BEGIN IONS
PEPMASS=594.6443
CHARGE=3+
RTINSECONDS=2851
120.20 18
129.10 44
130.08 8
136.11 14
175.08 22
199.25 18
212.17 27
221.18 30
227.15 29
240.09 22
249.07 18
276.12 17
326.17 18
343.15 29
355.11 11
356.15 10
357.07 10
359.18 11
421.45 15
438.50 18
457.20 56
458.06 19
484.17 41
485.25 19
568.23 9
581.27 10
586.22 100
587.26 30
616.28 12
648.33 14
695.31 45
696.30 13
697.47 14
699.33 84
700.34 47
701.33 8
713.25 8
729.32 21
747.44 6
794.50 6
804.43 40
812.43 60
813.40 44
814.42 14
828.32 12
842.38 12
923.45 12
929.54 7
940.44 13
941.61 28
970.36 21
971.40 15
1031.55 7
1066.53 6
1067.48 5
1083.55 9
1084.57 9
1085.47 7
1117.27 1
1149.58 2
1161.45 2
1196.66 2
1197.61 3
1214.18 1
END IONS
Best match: KEPEPNFQLLENPAR, probability 0.99
Modifications: none; Formula: C79H124N22O25; Precursor error: +0.2 ppm; Intensity explained: 59%; Bonds covered: 11 of 14; Residues whose order the peaks leave open: K1-P3, P13-A14
Ion assignments: y1 (175.08), b2-H2O (240.09), y3-NH3 (326.17), y3 (343.15), b3 (355.11), y4 (457.20), y4 isotope (458.06), b4 (484.17), y5-H2O (568.23), b5 (581.27), y5 (586.22), y5 isotope (587.26), b6 (695.31), b6 isotope (696.30), y6 (699.33), y6 isotope (700.34), y7-H2O (794.50), b14²⁺ (804.43), y7 (812.43), b7 (842.38), y8-NH3 (923.45), y8 (940.44), b8 (970.36), b8 isotope (971.40), b9-NH3 (1066.53), b9-NH3 isotope (1067.48), b9 (1083.55), b10 (1196.66)

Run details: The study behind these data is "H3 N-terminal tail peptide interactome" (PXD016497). Organism(s): Xenopus laevis. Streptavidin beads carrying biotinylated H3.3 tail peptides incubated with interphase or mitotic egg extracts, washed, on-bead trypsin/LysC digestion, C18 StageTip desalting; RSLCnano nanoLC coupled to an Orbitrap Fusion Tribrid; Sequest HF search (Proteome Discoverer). Recorded for this sample: material: egg extract; extract: biotinylated H3.3 N-terminal tail peptide pull-down, streptavidin beads. Enzyme: trypsin. Precursor fragmentation: HCD. Fragments were measured at unit resolution, so match them within 0.5 m/z.